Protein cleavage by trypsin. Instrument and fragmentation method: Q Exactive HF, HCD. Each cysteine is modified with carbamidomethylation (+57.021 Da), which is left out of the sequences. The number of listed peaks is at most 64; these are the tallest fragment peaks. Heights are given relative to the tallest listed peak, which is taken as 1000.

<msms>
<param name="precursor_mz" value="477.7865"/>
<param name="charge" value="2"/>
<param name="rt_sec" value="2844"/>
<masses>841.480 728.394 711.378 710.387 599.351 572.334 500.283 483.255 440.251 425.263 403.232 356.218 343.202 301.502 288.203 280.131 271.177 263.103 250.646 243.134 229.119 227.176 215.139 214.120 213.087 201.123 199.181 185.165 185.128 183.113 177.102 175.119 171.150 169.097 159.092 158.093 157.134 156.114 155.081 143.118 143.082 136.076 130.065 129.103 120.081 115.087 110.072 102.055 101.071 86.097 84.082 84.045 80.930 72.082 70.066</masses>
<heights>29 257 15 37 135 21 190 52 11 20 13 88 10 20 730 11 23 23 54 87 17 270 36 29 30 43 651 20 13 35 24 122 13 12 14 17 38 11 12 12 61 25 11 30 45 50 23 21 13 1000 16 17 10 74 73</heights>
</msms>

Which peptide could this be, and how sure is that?
LLEVPDLR
Reliability: near certain

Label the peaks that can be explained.
175.12 y1, 288.20 y2, 403.23 y3, 500.28 y4, 250.65 y4^2, 599.35 y5, 728.39 y6, 841.48 y7, 227.18 b2, 356.22 b3, 158.09 y1-17, 271.18 y2-17, 483.26 y4-17, 710.39 y6-18, 199.18 a2, 201.12 int EV-28, 213.09 int PD, 215.14 int LE-28, 229.12 int EV, 243.13 int LE, 70.07 immonium P, 72.08 immonium V, 84.05 immonium E-18, 86.10 immonium L/I, 102.06 immonium E